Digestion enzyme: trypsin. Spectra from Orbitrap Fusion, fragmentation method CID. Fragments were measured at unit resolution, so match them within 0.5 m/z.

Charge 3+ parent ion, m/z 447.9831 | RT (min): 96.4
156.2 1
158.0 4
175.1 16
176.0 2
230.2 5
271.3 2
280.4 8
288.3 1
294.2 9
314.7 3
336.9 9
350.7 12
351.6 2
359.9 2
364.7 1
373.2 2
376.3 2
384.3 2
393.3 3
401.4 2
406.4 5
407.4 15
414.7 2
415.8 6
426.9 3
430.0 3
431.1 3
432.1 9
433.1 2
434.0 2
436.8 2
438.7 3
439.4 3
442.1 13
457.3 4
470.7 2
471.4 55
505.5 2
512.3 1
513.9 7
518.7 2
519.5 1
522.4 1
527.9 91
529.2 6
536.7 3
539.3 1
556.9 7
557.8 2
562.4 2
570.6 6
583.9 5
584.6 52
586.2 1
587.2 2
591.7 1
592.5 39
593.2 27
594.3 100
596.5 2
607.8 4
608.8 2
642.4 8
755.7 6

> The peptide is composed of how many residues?
7 residues long.

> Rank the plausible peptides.
(tmt)-K(tmt)ILQLLR
Estimated probability: 99%
Could also be: none

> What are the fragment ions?
y(1)-NH3+ at 158.0, y(1)+ at 175.1, b(1)++ at 294.2, b(2)++ at 350.7, y(3)+ at 401.4, b(3)++ at 407.4, p-H2O+++ at 442.1, b(4)++ at 471.4, b(5)++ at 527.9, y(4)+ at 529.2, b(6)++ at 584.6, y(5)+ at 642.4, y(6)+ at 755.7

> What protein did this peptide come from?
Multisubstrate pseudouridine synthase 7 (PAPYR_1242, A0ABQ8USG0), residues 744 to 750.

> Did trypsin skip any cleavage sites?
1 skipped, after K1.

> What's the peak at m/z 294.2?
The ion b(1)++ accounts for m/z 294.2: the first residue (K), charge 2+.